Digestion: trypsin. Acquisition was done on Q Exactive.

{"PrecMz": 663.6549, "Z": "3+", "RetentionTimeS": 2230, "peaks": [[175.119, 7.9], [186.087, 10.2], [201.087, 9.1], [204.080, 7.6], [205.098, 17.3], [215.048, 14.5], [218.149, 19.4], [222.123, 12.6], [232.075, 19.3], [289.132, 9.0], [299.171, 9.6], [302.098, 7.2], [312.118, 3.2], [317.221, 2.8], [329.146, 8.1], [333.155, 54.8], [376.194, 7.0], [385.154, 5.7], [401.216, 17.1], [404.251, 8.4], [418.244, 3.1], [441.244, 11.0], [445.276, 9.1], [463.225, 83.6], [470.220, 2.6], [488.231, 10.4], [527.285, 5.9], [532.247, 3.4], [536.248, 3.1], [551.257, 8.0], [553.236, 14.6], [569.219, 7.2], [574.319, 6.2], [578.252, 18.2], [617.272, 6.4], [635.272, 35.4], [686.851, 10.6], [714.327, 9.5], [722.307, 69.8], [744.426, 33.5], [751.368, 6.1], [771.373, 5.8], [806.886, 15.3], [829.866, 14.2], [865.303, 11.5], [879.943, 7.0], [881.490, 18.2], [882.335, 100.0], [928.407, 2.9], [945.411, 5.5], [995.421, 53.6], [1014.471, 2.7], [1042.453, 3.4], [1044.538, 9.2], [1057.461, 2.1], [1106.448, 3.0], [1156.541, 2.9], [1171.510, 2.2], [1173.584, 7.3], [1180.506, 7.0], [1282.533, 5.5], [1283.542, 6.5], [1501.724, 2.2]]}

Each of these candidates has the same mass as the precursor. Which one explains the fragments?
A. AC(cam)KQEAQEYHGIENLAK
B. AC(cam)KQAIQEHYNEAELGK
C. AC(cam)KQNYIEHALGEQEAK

Option A, AC(cam)KQEAQEYHGIENLAK.

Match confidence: 99%
Marked peaks: a2 = 204.080 | y2 = 218.149 | b2 = 232.075 | NLA internal = 299.171 | QEA internal = 329.146 | y8++ = 441.244 | y4 = 445.276 | b4-H2O = 470.220 | b4 = 488.231 | y5 = 574.319 | b5 = 617.272 | y12++ = 686.851 | y7 = 744.426 | y13++ = 751.368 | y14-NH3++ = 806.886 | b14++ = 829.866 | y8 = 881.490 | b8 = 945.411 | y9 = 1044.538 | y10 = 1173.584 | y13 = 1501.724